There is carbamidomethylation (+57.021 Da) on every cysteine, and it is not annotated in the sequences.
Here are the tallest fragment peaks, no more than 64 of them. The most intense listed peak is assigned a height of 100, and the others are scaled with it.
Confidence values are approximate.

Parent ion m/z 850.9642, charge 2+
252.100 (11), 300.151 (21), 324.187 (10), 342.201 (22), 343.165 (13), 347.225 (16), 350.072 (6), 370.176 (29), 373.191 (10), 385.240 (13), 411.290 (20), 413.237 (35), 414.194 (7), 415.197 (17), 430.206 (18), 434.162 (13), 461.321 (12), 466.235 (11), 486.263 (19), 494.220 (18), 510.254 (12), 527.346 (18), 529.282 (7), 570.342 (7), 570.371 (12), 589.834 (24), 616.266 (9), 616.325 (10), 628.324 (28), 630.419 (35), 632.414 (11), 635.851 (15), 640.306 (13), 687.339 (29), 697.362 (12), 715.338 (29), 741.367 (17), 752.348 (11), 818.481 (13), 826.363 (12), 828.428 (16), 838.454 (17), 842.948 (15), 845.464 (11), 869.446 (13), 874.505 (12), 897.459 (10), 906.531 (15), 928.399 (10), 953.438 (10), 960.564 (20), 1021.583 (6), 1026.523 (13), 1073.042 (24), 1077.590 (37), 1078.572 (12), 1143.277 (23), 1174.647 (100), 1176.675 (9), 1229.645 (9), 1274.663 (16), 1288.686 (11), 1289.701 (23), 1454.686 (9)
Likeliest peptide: ALDLNPGFQDAVLSLK, probability 90%
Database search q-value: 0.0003 | Species: Mus musculus | Residues the ladder does not order: A1-D3, G7-F8, Q9-D10, A11-L13, S14-K16
Fragment matches: 300.151: b3, 342.201: internal LDL, 347.225: y3, 413.237: b4, 414.194: internal QDAV, 430.206: internal PGFQ, 510.254: b5-17, 616.266: internal PGFQDA, 630.419: y6, 635.851: y12-18(2+), 828.428: b8, 1077.590: y10, 1174.647: y11, 1288.686: y12

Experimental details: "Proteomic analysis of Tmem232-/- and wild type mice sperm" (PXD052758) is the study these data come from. The sample was sourced from Mus musculus. The sample was digested using trypsin. Acquisition instrument: timsTOF Pro. Processing: isotope clusters collapsed and converted to charge 1; other peaks left as measured.